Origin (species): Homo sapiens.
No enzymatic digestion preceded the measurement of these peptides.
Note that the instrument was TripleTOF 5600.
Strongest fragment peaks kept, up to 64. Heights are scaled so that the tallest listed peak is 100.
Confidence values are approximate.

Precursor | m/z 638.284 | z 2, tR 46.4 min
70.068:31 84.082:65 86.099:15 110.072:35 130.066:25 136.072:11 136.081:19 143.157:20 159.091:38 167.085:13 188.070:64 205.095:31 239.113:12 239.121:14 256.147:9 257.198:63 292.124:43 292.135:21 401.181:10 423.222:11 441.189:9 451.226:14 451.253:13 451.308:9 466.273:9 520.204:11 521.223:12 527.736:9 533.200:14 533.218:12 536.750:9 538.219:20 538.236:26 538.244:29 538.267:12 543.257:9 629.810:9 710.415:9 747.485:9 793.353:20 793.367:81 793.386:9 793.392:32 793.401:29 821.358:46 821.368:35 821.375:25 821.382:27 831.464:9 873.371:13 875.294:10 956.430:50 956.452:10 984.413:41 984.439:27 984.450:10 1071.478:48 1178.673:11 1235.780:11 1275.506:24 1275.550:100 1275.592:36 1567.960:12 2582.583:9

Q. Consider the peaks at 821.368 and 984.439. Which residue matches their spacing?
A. Gap 163.071: tyrosine (Y), residue mass 163.063.

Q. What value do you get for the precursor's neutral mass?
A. 1274.553 Da, where the mass equals 2 times (m/z − 1.00728).

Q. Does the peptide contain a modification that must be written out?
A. None.

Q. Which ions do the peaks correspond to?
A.
205.095 y1+
292.124 y2+
538.236 b4+
821.368 b6+
984.439 b7+
1071.478 b8+
239.113 a2+
956.430 a7+
1275.550 precursor+
70.068 P immonium
110.072 H immonium
159.091 W immonium

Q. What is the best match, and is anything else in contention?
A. HERDPWYSW (almost certain, 98%)

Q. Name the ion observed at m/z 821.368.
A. Ion: b6+. m/z: 821.368. Corresponds to the first 6 residues (HERDPW), charge 1+.

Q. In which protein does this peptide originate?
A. NADH dehydrogenase [ubiquinone] 1 beta subcomplex subunit 8, mitochondrial (NDUFB8, O95169), residues 84 to 92.

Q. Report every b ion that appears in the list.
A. b4, b6, b7 and b8.